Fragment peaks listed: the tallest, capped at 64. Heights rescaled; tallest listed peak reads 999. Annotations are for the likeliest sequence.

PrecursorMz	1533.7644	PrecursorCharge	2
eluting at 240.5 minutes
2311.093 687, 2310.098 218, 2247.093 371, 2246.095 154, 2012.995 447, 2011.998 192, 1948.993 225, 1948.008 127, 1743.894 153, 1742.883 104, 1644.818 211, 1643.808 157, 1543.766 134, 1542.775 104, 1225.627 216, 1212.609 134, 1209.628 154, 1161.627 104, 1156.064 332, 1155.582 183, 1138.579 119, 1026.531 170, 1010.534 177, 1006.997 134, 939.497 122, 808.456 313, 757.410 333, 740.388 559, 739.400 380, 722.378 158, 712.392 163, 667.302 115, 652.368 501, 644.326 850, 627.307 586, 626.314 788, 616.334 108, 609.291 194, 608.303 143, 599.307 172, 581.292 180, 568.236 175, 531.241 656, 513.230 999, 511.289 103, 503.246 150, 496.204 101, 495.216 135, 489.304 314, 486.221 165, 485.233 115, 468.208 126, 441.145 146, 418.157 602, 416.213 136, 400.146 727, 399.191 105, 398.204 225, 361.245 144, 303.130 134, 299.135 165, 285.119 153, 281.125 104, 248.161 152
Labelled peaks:
m/z 248.161: y2 +TK
m/z 361.245: y3 +L
m/z 489.304: y5 +GA
m/z 652.368: y6 +Y
m/z 808.456: y8 +GV
m/z 939.497: y9 +M
m/z 1010.534: y10 +A
m/z 1542.775: y15
m/z 1643.808: y16 +T
m/z 1742.883: y17 +V
m/z 2011.998: y20 +PGD
m/z 2310.098: y23 +PSN
m/z 418.157: b4
m/z 531.241: b5 +I
m/z 644.326: b6 +L
m/z 757.410: b7 +L
m/z 400.146: b4-18
m/z 513.230: b5-18
m/z 626.314: b6-18
m/z 739.400: b7-18
m/z 740.388: b7-17
m/z 503.246: a5
m/z 616.334: a6
m/z 281.125: int. PSN-18
m/z 285.119: int. SNT-18
m/z 299.135: int. PSN
m/z 303.130: int. SNT
m/z 416.213: int. SNTI
m/z 568.236: int. PSNPGD
m/z 1543.766: y15+i
m/z 1644.818: y16+i
m/z 1743.894: y17+i
m/z 2012.995: y20+i
Peptide call: DSNTILLPSNPGDVTSM[Oxidation]VAQAMGVYGALTK
ID confidence: almost certain
Mods: oxidation on M17
Elemental formula: C131H216N34O46S2
Calculated monoisotopic mass: 3065.5049 Da
Backbone bonds with an ion: 15 of 29
Species: Homo sapiens
Neutral mass: 3065.514 Da
Stretches of unproven order: D1-T4, P8-N10, P11-D13, S16-Q20, G23-V24, G26-A27, T29-K30

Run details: The sample was prepared from Homo sapiens. The digesting enzyme was trypsin. The fragmentation method was HCD.